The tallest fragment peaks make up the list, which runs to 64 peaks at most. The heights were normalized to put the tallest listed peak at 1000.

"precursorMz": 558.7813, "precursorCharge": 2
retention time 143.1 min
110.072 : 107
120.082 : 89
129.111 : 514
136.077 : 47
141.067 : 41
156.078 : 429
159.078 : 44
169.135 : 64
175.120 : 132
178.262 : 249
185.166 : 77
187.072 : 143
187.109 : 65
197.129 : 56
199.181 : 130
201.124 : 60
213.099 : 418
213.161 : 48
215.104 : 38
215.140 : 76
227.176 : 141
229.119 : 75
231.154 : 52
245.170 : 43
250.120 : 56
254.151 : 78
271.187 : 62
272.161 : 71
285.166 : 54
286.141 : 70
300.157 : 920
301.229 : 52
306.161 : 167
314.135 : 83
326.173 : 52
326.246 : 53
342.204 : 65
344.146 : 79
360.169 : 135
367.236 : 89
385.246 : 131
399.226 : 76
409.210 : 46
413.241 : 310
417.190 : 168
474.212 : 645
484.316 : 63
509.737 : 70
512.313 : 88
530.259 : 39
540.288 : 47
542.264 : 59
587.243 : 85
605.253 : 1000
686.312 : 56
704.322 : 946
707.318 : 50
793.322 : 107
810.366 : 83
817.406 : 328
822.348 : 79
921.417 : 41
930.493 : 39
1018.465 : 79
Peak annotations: y1+ at 156.078, y2+ at 213.099, y3+ at 360.169, y4+ at 417.190, y5+ at 474.212, y6+ at 605.253, y7+ at 704.322, y8+ at 817.406, y8++ at 409.210, y9+ at 930.493, b2+ at 187.072, b3+ at 300.157, b4+ at 413.241, b5+ at 512.313, a2+ at 159.078, a3+ at 272.161, a4+ at 385.246, a5+ at 484.316, internal-LV-CO at 185.166, internal-LL-CO at 199.181, internal-DL-CO at 201.124, internal-LV at 213.161, internal-LL at 227.176, internal-DL at 229.119, internal-LLV at 326.246, internal-DLL at 342.204, imm H at 110.072, imm F at 120.082
Peptide: ADLLVMGGFGH (99%)
Chemical formula: C50H77N13O14S; Calculated mass: 1115.5434 Da; Precursor mass error: +4.2 ppm; Share of listed intensity explained: 69%; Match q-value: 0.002; Protein match: Universal stress UspA protein (RHE_PC00109, Q2K1F4); Taxon: Rhizobium etli; Observed mass: 1115.548 Da; Specificity: one end was not made by the enzyme

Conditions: Material from Rhizobium etli CFN 42 was analysed. Sample details: strain: CFN42; material: bacteroids from root nodules; setting: symbiosis with Phaseolus vulgaris; time: 18 days post-inoculation. Protease for the digest: trypsin. Fragmentation: HCD; instrument: LTQ.